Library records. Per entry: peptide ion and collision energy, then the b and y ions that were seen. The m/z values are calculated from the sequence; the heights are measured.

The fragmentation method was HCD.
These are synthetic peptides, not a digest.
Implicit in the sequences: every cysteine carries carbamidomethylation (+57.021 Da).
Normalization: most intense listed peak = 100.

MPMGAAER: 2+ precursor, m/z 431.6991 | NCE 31
'175.119' '15' y1
'229.101' '19' b2
'317.652' '1' y6++
'360.141' '10' b3
'366.179' '100' y7++
'375.199' '6' y3
'446.236' '7' y4
'503.257' '96' y5
'634.298' '97' y6
'731.350' '90' y7

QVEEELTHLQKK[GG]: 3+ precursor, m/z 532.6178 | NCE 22
'228.134' '12' b2
'384.230' '4' y5++
'434.754' '21' y6++
'491.296' '32' y7++
'555.817' '41' y8++
'620.338' '62' y9++
'630.393' '6' y4
'684.859' '100' y10++
'734.394' '13' y11++

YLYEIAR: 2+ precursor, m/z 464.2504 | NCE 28
'175.119' '3' y1
'246.156' '2' y2
'277.155' '17' b2
'326.177' '3' y5++
'359.240' '10' y3
'488.283' '16' y4
'651.346' '100' y5
'764.430' '14' y6

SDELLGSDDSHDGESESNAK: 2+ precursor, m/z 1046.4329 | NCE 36
'147.113' '8' y1
'203.066' '55' b2
'218.150' '10' y2
'332.109' '100' b3
'332.193' '6' y3
'419.225' '12' y4
'445.193' '28' b4
'537.228' '2' y10++
'548.267' '6' y5
'635.299' '14' y6
'739.287' '4' y14++
'767.798' '14' y15++
'821.364' '23' y8
'824.340' '6' y16++
'936.391' '20' y9
'1073.449' '10' y10
'1160.481' '17' y11
'1271.502' '2' b12
'1275.508' '4' y12
'1390.535' '3' y13
'1534.589' '16' y15
'1647.673' '3' y16

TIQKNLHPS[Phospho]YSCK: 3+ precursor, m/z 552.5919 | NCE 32
'147.113' '41' y1
'215.139' '67' b2
'236.150' '28' b4++
'307.143' '39' y2
'343.198' '12' b3
'394.175' '31' y3
'411.149' '100' y6++
'418.243' '24' b7++
'479.678' '8' y7++
'557.239' '29' y4
'585.336' '11' b5
'593.242' '18' y9++
'657.289' '48' y10++
'698.420' '21' b6
'721.318' '28' y11++
'821.290' '32' y6
'835.478' '56' b7

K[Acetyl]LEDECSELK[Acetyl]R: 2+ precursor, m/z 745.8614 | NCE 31
'175.119' '11' y1
'284.197' '31' b2
'345.224' '8' y2
'413.239' '16' b3
'458.309' '10' y3
'528.266' '6' b4
'587.351' '6' y4
'657.309' '1' b5
'674.383' '16' y5
'834.414' '26' y6
'963.456' '27' y7
'1078.483' '46' y8
'1207.526' '100' y9
'1320.610' '25' y10

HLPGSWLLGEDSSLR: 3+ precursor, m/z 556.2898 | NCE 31
'175.119' '4' y1
'251.150' '14' b2
'288.203' '2' y2
'339.672' '5' b6++
'375.235' '3' y3
'396.214' '3' b7++
'405.224' '2' b4
'462.267' '16' y4
'492.257' '8' b5
'577.294' '21' y5
'660.333' '11' y12++
'678.336' '50' b6
'706.337' '15' y6
'763.358' '100' y7
'791.420' '41' b7
'876.442' '38' y8
'904.504' '2' b8
'989.526' '4' y9

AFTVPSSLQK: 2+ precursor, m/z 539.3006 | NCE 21
'147.113' '1' y1
'219.113' '18' b2
'320.160' '19' b3
'330.190' '9' y6++
'379.724' '1' y7++
'419.229' '11' b4
'430.248' '2' y8++
'503.782' '2' y9++
'562.320' '1' y5
'659.372' '100' y6
'758.441' '10' y7
'859.488' '29' y8

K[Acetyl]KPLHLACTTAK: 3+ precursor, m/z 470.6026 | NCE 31
'147.113' '30' y1
'218.150' '16' y2
'299.208' '30' b2
'319.198' '12' y3
'323.705' '90' b5++
'380.247' '19' b6++
'382.702' '4' y7++
'415.766' '14' b7++
'420.245' '12' y4
'451.232' '64' y8++
'495.781' '13' b8++
'507.774' '9' y9++
'509.345' '7' b4
'546.305' '7' b9++
'556.300' '61' y10++
'580.276' '32' y5
'596.829' '1' b10++
'620.348' '15' y11++
'632.348' '3' b11++
'646.404' '33' b5
'651.313' '100' y6
'759.488' '3' b6
'764.397' '72' y7
'830.525' '5' b7
'901.456' '18' y8
'1014.540' '3' y9

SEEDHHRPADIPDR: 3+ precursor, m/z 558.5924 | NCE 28
'175.119' '50' y1
'217.082' '37' b2
'346.124' '5' b3
'387.199' '9' y3
'392.203' '18' y7++
'446.189' '44' b7++
'461.151' '7' b4
'470.254' '44' y8++
'494.715' '2' b8++
'500.283' '41' y4
'530.234' '7' b9++
'538.783' '100' y9++
'587.747' '42' b10++
'598.210' '22' b5
'607.313' '61' y10++
'615.310' '5' y5
'644.289' '14' b11++
'664.826' '33' y11++
'686.347' '2' y6
'692.816' '1' b12++
'729.348' '78' y12++
'735.269' '9' b6
'750.329' '50' b13++
'783.400' '34' y7
'793.869' '4' y13++
'891.370' '10' b7

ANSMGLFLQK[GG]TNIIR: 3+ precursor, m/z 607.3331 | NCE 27
'175.119' '24' y1
'186.087' '72' b2
'273.119' '28' b3
'288.203' '29' y2
'401.287' '11' y3
'429.761' '22' y6++
'493.791' '15' y7++
'515.330' '33' y4
'550.333' '37' y8++
'616.378' '71' y5
'623.867' '56' y9++
'680.409' '20' y10++
'708.920' '100' y11++
'774.440' '34' y12++
'817.956' '83' y13++
'858.516' '66' y6
'874.977' '10' y14++
'986.574' '59' y7
'1099.658' '36' y8
'1246.727' '21' y9

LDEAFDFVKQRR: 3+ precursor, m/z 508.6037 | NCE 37
'175.119' '26' y1
'229.118' '26' b2
'294.190' '3' y4++
'331.220' '2' y2
'343.725' '4' y5++
'358.161' '3' b3
'417.259' '100' y6++
'459.279' '2' y3
'474.772' '12' y7++
'548.307' '21' y8++
'583.825' '34' y9++
'587.374' '3' y4
'648.346' '49' y10++
'686.442' '1' y5
'705.860' '46' y11++
'948.537' '1' y7